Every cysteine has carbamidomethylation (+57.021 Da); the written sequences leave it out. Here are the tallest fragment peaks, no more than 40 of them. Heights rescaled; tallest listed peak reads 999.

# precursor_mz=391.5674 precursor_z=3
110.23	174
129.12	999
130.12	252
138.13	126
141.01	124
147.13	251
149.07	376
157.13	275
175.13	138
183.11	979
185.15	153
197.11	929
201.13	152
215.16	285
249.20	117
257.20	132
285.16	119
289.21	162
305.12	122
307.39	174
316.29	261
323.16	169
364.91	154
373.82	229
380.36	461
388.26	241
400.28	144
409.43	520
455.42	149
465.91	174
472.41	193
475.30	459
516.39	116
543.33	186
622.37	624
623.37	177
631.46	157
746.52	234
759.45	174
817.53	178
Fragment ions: 129.12 (y1-H2O), 138.13 (y2^2), 147.13 (y1), 215.16 (a2), 257.20 (y2-H2O), 307.39 (y5-H2O^2), 316.29 (y5^2), 364.91 (y6-H2O^2), 373.82 (y6^2), 388.26 (y3), 409.43 (y7^2), 465.91 (y8^2), 516.39 (y4), 631.46 (y5), 746.52 (y6), 817.53 (y7)
Top candidate: EILADDKLKK
Confidence in the match: 0.99
PTMs: none | Elemental formula: C52H93N13O17 | Calculated mass: 1171.6812 Da | Precursor error: -0.7 ppm | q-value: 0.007 | Precursor neutral mass: 1171.680 Da | Residues whose order the peaks leave open: E1-I2

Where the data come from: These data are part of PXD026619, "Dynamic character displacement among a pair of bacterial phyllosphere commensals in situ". Species listed for the study: Rhizobium sp. Leaf68 and Sphingomonas sp. Leaf257. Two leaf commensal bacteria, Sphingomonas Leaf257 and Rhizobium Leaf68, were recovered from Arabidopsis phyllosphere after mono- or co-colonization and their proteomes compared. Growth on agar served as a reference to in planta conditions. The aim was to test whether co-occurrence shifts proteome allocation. enzyme=trypsin. Instrument: Orbitrap Fusion (fragmentation by HCD). MS2 resolution: low (0.5 m/z tolerance).